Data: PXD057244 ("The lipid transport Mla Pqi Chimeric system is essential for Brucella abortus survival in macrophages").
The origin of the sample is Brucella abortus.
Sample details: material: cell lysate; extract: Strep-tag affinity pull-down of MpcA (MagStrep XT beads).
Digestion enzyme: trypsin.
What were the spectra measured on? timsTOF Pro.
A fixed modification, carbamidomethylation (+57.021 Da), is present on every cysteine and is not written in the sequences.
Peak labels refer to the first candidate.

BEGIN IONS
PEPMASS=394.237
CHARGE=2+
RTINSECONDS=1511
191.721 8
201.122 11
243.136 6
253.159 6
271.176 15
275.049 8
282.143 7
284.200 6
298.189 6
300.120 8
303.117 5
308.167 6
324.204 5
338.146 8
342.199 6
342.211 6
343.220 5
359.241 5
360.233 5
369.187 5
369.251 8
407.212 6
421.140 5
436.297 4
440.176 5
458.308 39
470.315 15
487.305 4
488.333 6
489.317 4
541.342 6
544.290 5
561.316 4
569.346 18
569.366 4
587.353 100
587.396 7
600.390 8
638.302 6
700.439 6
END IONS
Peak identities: 201.122 -> b2, 243.136 -> int. IE, 271.176 -> y2-NH3, 284.200 -> int. VAL, 342.211 -> y3-NH3, 359.241 -> y3, 458.308 -> y4, 569.346 -> y5-H2O, 587.353 -> y5, 700.439 -> y6
Interpretation: SIEVALR
Match confidence: confident
Monoisotopic mass: 786.4600 Da | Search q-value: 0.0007 | Taxon: Brucella abortus | Precursor neutral mass: 786.459 Da